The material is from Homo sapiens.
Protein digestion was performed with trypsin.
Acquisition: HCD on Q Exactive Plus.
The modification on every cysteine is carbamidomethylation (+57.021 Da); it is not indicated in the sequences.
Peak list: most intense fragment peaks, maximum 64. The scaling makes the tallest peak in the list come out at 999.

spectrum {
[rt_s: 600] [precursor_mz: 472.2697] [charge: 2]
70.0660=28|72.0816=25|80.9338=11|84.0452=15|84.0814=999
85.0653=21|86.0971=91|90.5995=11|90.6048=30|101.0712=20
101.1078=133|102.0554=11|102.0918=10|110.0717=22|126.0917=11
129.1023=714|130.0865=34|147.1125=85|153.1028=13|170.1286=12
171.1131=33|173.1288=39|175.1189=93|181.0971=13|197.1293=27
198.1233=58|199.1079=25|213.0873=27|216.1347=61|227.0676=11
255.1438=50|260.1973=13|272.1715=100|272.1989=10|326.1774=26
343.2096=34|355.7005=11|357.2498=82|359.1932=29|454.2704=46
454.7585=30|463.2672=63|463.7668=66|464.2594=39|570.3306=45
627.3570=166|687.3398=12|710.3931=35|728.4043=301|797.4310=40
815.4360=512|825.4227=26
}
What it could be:
* KSTIETHK | 90%
PTMs: none | Chemical formula: C40H70N12O14 | Theoretical neutral mass: 942.5134 Da | Precursor error: +12.1 ppm | Share of listed intensity explained: 78% | Bonds covered: 4 of 7 | Taxon: Homo sapiens | Order not fixed by the main ion series: I4-H7
Peak annotations: 147.1125: y1 | 627.3570: y5 | 728.4043: y6 | 815.4360: y7 | 216.1347: b2 | 797.4310: b7 | 129.1023: y1-H2O | 130.0865: y1-NH3 | 710.3931: y6-H2O | 355.7005: y6-H2O++ | 198.1233: b2-H2O | 199.1079: b2-NH3 | 101.1078: a1 | 463.2672: prec-H2O++ | 84.0452: immonium E-H2O | 84.0814: immonium K-NH3 | 86.0971: immonium L/I | 102.0554: immonium E | 110.0717: immonium H | 463.7668: prec-H2O++ iso1